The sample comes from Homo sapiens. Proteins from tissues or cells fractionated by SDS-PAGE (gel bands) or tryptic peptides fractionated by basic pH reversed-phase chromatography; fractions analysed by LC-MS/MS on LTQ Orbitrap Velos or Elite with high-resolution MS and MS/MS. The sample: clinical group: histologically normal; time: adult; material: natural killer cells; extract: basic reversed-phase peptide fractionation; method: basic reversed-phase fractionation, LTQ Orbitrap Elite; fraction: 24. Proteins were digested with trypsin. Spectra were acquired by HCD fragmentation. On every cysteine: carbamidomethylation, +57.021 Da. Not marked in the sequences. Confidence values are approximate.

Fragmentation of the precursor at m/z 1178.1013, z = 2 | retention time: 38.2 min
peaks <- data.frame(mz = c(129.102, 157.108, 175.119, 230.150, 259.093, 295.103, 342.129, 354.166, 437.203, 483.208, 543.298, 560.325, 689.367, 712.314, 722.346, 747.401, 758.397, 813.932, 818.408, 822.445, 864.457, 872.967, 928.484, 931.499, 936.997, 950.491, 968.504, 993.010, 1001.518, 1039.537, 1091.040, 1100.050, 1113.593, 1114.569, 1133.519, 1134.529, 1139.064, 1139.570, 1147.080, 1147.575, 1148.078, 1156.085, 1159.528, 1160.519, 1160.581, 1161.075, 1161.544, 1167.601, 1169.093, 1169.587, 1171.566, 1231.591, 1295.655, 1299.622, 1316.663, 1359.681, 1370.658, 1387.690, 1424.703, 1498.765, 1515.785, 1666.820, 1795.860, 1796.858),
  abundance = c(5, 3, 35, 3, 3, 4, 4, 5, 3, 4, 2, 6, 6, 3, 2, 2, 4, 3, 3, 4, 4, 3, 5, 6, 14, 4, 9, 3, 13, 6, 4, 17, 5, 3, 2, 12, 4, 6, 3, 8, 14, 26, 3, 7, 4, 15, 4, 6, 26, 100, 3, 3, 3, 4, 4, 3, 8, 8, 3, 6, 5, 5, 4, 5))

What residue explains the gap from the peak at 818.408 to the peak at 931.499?
It works out to 113.091, which fits leucine or isoleucine (L/I) (residue mass 113.084).

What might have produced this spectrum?
[Gln->pyro-Glu]-QIEEQTKKAQQELEEQTRR
Confidence: 0.99

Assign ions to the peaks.
1169.587 precursor-NH3^2; 175.119 y1; 1169.093 precursor-H2O^2; 936.997 y15^2; 1001.518 y16^2; 968.504 b8; 1370.658 y11-NH3; 1387.690 y11; 689.367 y5; 1039.537 b9; 1498.765 y12-NH3; 560.325 y4; 931.499 y7; 1167.601 b10; 928.484 y15-NH3^2; 1515.785 y12; 1796.858 b15+i; 1666.820 b14; 354.166 b3; 1316.663 y10; 1091.040 b18^2; 758.397 y12^2; 822.445 y13^2; 864.457 y14-NH3^2; 483.208 b4; 1299.622 y10-NH3; 1795.860 b15; 950.491 b8-H2O; 872.967 y14^2; 259.093 internal EE; 1424.703 b12; 712.314 b6; 157.108 y1-H2O; 230.150 internal TK; 1295.655 b11; 1171.566 y9-NH3; 993.010 y16-NH3^2; 813.932 y13-NH3^2; 818.408 y6; 543.298 y4-NH3

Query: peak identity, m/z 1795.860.
At m/z 1795.860: b15, corresponding to the first 15 residues (QIEEQTKKAQQELEE), charge 1+.

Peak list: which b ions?
b3, b4, b6, b8, b9, b10, b11, b12, b14, b15 and b18.

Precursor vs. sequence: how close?
Expected m/z 1178.0986; deviation +2.3 ppm.